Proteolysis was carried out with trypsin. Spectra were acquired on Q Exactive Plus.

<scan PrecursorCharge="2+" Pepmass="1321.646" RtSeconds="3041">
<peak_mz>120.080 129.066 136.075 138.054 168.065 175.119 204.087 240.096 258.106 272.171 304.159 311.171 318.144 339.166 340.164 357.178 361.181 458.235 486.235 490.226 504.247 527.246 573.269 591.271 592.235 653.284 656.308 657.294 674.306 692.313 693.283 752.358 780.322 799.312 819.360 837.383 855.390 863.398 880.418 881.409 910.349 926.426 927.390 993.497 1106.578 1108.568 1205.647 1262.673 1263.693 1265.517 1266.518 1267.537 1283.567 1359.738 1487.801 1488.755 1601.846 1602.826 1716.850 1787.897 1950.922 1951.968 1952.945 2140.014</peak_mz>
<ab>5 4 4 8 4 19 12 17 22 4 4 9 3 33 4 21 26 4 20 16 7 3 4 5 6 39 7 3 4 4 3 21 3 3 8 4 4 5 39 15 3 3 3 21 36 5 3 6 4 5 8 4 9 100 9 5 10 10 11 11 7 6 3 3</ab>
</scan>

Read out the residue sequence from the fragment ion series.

The precursor at m/z 1321.646 with charge 2+ has a neutral mass of 2641.277 Da.

Here is the y series, read from the C-terminus and starting from water plus a proton (19.018):
y1 175.119: +156.101 = R
y2 304.159: +129.040 = E
y3 361.181: +57.022 = G
y4 490.226: +129.045 = E
y5 653.284: +163.058 = Y
y6 752.358: +99.074 = V
y7 880.418: +128.060 = Q
y8 993.497: +113.079 = L/I
y9 1106.578: +113.081 = L/I
y10 1205.647: +99.069 = V
y11 1262.673: +57.026 = G
y12 1359.738: +97.065 = P
y13 1487.801: +128.063 = Q
y14 1601.846: +114.045 = N
y16 1787.897: +186.051 = tentatively A + D, or E + G, order unknown
MH+ - last y ion: 854.39 = residues left unassigned

b series, N-terminal end first, starting from the mass of a proton (1.007):
b2 258.106: +257.099 = tentatively A + W, or C(+57.02) + P, or E + Q, order unknown
b3 357.178: +99.072 = V
b4 504.247: +147.069 = F
b5 591.271: +87.024 = S
b6 692.313: +101.042 = T
b7 855.390: +163.077 = Y
b8 926.426: +71.036 = A
b 1283.567: +357.141 = residues left unassigned

b 926.426 plus y 1601.846 differs from the neutral mass plus two protons by 115.02 = D

These singly charged ions give only part of the sequence: [gap 257.099]VFSTYADNQPGVLLQVYEGER. L stands for leucine or isoleucine, which have the same mass.

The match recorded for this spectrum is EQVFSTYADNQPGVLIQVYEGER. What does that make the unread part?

- EQ: calculated 257.101, observed 257.099
Calculated mass 2641.266 Da; observed 2641.277 Da.

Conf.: confident, 99%
Explained peaks:
  120.080 immonium F
  136.075 immonium Y
  175.119 y1
  240.096 b2-H2O
  258.106 b2
  304.159 y2
  339.166 b3-H2O
  340.164 internal NQP
  357.178 b3
  361.181 y3
  486.235 b4-H2O
  490.226 y4
  504.247 b4
  573.269 b5-H2O
  591.271 b5
  653.284 y5
  674.306 b6-H2O
  692.313 b6
  752.358 y6
  837.383 b7-H2O
  855.390 b7
  863.398 y7-NH3
  880.418 y7
  926.426 b8
  993.497 y8
  1106.578 y9
  1205.647 y10
  1262.673 y11
  1266.518 b11-NH3
  1283.567 b11
  1359.738 y12
  1487.801 y13
  1601.846 y14
  1716.850 y15
  1787.897 y16
  1950.922 y17